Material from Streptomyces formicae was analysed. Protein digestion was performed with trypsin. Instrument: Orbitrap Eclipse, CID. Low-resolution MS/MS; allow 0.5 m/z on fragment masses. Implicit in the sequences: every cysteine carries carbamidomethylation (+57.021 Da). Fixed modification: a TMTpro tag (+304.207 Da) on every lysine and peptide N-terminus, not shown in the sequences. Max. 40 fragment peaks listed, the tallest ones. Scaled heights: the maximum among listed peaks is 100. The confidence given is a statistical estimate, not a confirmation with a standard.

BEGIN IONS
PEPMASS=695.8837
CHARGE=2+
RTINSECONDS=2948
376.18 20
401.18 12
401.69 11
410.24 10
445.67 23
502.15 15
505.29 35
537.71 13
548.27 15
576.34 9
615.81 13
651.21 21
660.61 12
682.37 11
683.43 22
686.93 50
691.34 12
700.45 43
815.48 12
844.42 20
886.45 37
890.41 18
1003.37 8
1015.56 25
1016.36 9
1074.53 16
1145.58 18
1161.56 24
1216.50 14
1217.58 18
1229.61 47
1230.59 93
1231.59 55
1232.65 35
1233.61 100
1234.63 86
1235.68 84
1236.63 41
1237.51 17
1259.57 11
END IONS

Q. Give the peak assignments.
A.
  700.45 y7
  815.48 y8
  886.45 y9
  1015.56 y10
  376.18 b1
  505.29 b2
  576.34 b3
  691.34 b4
  890.41 b6
  1003.37 b7
  1074.53 b8
  1145.58 b9
  1216.50 b10
  682.37 y7-H2O
  683.43 y7-NH3
  548.27 a3
  686.93 precursor-H2O++
  1016.36 y10 13C

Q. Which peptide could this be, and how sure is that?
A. AEADQALAAAR
How sure: 0.99

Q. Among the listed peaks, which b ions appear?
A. b1, b2, b3, b4, b6, b7, b8, b9 and b10.